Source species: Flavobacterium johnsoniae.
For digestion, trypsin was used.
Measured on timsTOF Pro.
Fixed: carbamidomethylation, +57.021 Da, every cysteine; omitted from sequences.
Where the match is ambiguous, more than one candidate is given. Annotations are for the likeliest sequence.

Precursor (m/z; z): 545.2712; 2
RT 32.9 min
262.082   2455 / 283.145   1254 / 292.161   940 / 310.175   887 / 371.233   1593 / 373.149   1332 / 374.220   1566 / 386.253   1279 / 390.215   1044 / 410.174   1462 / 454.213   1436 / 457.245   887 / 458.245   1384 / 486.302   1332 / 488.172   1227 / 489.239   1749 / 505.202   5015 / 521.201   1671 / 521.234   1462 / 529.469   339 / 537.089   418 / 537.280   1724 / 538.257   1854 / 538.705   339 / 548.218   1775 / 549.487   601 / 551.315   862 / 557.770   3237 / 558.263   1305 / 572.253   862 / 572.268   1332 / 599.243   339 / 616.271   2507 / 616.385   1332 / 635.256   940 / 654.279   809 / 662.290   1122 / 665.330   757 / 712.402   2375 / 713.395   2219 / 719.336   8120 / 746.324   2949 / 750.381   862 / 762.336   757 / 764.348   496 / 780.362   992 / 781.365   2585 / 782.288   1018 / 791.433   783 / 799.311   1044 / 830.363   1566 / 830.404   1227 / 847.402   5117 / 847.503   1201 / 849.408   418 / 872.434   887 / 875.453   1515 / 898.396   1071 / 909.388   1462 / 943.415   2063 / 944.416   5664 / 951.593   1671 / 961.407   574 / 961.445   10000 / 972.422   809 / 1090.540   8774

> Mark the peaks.
310.175: y2+; 457.245: y3+; 572.268: y4+; 719.336: y5+; 847.402: y6+; 961.445: y7+; 780.362: b6+; 943.415: b7+; 830.363: y6-NH3+; 944.416: y7-NH3+; 616.271: b5-NH3+; 505.202: NQFD internal

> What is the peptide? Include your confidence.
- KNQFDFYK	confident, 99%

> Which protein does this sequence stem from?
Uncharacterized protein (SAMN05444388_11124, A0A1M5T826), residues 581 to 588.

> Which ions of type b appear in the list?
b6 and b7.

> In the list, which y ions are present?
y2, y3, y4, y5, y6 and y7.

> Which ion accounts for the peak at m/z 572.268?
It is y4+ at m/z 572.268: the last 4 residues (DFYK), charge 1+.